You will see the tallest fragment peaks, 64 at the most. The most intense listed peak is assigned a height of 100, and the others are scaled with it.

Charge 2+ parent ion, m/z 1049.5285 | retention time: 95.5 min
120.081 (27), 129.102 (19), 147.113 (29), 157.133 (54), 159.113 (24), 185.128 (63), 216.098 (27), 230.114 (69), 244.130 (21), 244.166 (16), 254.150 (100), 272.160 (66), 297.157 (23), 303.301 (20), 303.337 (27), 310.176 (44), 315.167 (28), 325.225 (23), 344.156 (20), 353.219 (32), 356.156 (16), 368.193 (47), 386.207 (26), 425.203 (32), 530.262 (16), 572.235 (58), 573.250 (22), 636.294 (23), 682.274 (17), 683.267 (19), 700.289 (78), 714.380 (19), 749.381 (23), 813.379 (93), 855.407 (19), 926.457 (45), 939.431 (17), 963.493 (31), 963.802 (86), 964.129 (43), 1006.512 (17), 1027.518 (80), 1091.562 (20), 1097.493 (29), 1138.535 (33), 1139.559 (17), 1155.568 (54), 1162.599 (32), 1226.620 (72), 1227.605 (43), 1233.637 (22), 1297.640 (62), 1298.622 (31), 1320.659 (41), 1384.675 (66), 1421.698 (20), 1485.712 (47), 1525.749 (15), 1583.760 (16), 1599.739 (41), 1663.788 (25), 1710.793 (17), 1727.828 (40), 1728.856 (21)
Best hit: AISVGANTSAAQTLLQM[Oxidation]DYK
How sure: 99%
Precursor mass error: +0.6 ppm
Share of listed intensity explained: 66%
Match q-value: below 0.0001
Measured neutral mass: 2097.042 Da
Order not fixed by the main ion series: A1-I2, G5-A6
Annotation:
129.102 y1-H2O
147.113 y1
157.133 a2
185.128 b2
216.098 internal NT
230.114 internal QT
244.130 internal SVG
244.166 a3
254.150 b3-H2O
272.160 b3
310.176 y2
315.167 internal SVGA
344.156 internal GANT
353.219 b4-H2O
425.203 y3
572.235 y4
636.294 y5-CH4SO
682.274 y5-H2O
683.267 y5-NH3
700.289 y5
714.380 b8
749.381 y6-CH4SO
813.379 y6
855.407 b10-NH3
926.457 y7
1027.518 y8
1138.535 y9-NH3
1155.568 y9
1226.620 y10
1297.640 y11
1384.675 y12
1485.712 y13
1599.739 y14
1710.793 y16-NH3
1727.828 y16

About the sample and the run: Digestion: trypsin. The fragmentation method was HCD.